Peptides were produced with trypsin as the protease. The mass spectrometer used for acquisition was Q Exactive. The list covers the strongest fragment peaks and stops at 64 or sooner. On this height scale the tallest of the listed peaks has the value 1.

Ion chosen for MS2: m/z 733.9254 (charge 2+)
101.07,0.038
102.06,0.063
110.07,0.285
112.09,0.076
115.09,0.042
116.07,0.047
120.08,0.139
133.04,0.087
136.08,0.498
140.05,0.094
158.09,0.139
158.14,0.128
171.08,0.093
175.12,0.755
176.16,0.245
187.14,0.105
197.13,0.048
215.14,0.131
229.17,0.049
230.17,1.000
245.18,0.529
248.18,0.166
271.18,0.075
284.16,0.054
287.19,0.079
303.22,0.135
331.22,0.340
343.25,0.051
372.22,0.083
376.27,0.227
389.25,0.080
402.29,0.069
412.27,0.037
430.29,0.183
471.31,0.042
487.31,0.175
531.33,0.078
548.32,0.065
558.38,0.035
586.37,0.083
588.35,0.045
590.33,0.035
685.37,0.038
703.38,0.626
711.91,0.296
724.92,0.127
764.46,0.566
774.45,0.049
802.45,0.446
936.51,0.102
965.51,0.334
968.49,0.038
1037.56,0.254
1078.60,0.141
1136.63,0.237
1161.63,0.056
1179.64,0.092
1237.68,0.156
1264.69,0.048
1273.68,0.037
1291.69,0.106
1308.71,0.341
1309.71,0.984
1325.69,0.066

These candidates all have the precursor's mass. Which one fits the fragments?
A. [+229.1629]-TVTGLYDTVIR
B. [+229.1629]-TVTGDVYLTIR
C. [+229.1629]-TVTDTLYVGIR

B. Matched b and y ion counts: 9 for A, 15 for B and 8 for C.

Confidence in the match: firm
Fragment matches:
ion	m/z
y1	175.12
y3	389.25
y6	764.46
y8	936.51
y9	1037.56
y10	1136.63
b1	331.22
b2	430.29
b3	531.33
b4	588.35
b5	703.38
b6	802.45
b7	965.51
b8	1078.60
b9	1179.64
y1-NH3	158.09
y2-NH3	271.18
y3-NH3	372.22
b2-H2O	412.27
b5-H2O	685.37
b9-H2O	1161.63
a1	303.22
a2	402.29
a6	774.45
parent-H2O++	724.92
LT-CO internal	187.14
LT-H2O internal	197.13
LT internal	215.14
immonium R-NH3	112.09
immonium Y	136.08
intact tag	230.17